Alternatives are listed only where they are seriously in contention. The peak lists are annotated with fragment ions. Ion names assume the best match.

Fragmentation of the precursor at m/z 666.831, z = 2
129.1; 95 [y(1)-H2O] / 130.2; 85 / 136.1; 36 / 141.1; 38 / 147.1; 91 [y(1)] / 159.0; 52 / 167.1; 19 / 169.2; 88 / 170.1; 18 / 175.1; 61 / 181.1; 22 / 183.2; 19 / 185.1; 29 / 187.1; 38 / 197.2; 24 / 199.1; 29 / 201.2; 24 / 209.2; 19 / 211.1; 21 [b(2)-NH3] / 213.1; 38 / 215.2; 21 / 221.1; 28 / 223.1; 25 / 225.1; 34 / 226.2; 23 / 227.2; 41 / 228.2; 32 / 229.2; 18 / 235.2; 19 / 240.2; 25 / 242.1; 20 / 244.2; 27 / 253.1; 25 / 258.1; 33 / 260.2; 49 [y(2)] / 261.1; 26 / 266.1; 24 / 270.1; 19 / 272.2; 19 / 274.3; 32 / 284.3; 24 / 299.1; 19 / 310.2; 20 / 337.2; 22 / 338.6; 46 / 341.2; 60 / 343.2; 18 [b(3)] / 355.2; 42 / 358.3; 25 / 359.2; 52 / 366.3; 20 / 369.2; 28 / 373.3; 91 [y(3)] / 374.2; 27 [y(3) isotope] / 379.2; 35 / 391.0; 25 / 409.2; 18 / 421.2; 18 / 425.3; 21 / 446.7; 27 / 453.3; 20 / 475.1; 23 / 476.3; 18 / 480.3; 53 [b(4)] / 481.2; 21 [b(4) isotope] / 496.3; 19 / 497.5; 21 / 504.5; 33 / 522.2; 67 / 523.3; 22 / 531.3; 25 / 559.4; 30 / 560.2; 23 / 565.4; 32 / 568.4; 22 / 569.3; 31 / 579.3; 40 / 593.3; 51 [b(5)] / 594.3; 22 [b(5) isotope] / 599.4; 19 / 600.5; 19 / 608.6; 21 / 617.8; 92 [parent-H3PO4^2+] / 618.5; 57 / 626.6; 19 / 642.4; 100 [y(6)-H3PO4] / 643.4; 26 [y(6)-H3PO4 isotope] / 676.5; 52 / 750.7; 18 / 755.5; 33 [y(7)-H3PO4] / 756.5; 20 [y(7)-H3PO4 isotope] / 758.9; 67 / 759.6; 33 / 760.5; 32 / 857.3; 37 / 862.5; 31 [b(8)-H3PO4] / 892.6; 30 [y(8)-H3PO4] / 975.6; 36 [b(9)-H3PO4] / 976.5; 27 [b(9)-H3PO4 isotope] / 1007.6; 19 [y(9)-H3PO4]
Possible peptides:
  VQDHIAS[Phospho]ELLK | 99%
Modified residues: phosphorylation on S7 | Calculated mass: 1331.6486 Da | Matched intensity: 28% | Protein's organism: Mus musculus | Order taken from the database: V1-D3, A6-E8

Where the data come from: Species sampled: Mus musculus. Source instrument: Orbitrap Fusion Lumos. The fragment scans are low resolution (about ±0.5 m/z).